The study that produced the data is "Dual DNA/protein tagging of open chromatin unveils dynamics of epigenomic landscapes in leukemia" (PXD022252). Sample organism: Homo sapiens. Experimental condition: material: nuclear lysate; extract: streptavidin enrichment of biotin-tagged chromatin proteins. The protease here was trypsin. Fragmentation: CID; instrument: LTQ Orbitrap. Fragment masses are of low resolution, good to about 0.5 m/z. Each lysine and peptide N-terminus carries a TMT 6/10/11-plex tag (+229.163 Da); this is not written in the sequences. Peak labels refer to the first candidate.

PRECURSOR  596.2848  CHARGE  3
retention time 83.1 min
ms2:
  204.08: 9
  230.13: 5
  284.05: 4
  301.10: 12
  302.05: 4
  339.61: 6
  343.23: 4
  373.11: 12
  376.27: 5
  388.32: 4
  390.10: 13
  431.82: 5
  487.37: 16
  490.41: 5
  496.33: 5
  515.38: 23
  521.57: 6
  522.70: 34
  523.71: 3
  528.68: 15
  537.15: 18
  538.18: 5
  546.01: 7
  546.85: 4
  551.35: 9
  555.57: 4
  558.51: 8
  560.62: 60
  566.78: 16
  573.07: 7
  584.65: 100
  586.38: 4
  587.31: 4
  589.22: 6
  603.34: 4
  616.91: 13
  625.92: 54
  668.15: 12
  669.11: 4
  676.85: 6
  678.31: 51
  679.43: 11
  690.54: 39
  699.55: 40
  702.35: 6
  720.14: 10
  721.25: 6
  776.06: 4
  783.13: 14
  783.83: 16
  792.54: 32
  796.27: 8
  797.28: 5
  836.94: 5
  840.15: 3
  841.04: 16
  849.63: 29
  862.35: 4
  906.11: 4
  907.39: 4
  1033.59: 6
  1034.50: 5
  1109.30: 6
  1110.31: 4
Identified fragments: {"204.08": "y2 +NA", "390.10": "y3 +W", "537.15": "y4 +F", "668.15": "y5 +M", "796.27": "y6 +Q", "515.38": "b2 +WV", "678.31": "b3 +Y", "862.35": "b5 +PS", "496.33": "b6++ +E", "560.62": "b7++ +Q", "625.92": "b8++ +M", "699.55": "b9++ +F", "792.54": "b10++ +W", "849.63": "b11++ +N", "373.11": "y3-NH3", "551.35": "b7-H2O++", "616.91": "b8-H2O++", "690.54": "b9-H2O++", "487.37": "b6-H2O++ or a2", "783.83": "b10-H2O++ or b10-NH3++", "538.18": "y4 isotope", "669.11": "y5 isotope", "679.43": "b3 isotope", "797.28": "y6 isotope"}
Sequences that fit:
  WVYPSEQMFWNA | very strong
Mods: only the fixed ones; Monoisotopic mass: 1785.8388 Da; Precursor error: -3.5 ppm; Backbone bonds with an ion: 9 of 11; From protein: Holocytochrome c-type synthase (HCCS, P53701); Protein positions: 118-129; Precursor neutral mass: 1785.833 Da; Specificity: one end was not made by the enzyme; Residues whose order the peaks leave open: W1-V2, P4-S5